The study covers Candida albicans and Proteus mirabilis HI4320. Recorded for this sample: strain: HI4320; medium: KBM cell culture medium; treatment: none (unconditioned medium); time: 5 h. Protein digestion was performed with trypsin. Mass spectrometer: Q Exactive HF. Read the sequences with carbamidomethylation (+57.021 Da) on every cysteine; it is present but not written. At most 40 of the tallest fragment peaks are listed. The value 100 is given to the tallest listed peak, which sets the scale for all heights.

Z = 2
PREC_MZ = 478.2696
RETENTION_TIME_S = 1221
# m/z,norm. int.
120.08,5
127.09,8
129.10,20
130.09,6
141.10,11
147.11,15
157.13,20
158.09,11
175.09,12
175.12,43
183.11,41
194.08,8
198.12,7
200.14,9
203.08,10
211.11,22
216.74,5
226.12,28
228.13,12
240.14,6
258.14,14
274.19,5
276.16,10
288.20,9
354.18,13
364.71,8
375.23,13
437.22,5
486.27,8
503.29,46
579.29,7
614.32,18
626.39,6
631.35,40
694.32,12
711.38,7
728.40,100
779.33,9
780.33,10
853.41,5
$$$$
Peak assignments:
mz,ion
158.09,y1-NH3
175.12,y1
198.12,int(PQ-CO)
200.14,a2
211.11,b2-NH3
226.12,int(PQ)
228.13,b2
274.19,y2
354.18,int(PQQ)
364.71,y6^2
375.23,y3
486.27,y4-NH3
503.29,y4
614.32,y5-NH3
631.35,y5
711.38,y6-NH3
728.40,y6
Proposed peptide: LNPQQTVR - firm, 99%
Chemical formula: C40H70N14O13
Theoretical neutral mass: 954.5247 Da
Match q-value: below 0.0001
Protein match: Energy-dependent translational throttle protein EttA (ettA, B4EY48)
Taxon: Proteus mirabilis